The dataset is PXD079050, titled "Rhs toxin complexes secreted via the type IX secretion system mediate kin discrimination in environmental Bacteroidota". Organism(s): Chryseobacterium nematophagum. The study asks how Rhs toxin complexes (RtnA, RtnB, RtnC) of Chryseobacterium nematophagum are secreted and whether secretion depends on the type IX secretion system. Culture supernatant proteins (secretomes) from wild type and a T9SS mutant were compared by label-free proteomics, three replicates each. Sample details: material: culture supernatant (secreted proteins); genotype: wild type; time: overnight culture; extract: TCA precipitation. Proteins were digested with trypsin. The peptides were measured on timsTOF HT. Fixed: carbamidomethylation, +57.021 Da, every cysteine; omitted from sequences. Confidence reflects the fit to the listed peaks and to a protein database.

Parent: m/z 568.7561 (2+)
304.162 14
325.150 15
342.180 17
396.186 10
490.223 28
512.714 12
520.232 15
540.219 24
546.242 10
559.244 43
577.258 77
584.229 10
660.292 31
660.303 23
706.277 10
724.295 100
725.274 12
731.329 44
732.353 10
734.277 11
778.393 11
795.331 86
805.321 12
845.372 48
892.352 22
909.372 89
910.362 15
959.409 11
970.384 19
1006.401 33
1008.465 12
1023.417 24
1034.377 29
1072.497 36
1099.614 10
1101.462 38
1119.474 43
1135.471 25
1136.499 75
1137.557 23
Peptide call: LNNAM[Oxidation]SGEER [99%]
PTMs: oxidation on M5
Chemical formula: C43H73N15O19S
Explained intensity: 62%
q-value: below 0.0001
Residues the ladder does not order: G7-E8, E9-R10
Ion assignments: [(304.162, "y2"), (325.150, "b3-17"), (342.180, "b3"), (396.186, "b4-17"), (490.223, "y4"), (559.244, "y5-18"), (577.258, "y5"), (660.292, "y6-64"), (706.277, "y6-18"), (724.295, "y6"), (731.329, "y7-64"), (795.331, "y7"), (845.372, "y8-64"), (892.352, "y8-17"), (909.372, "y8"), (1023.417, "y9"), (1136.499, "precursor")]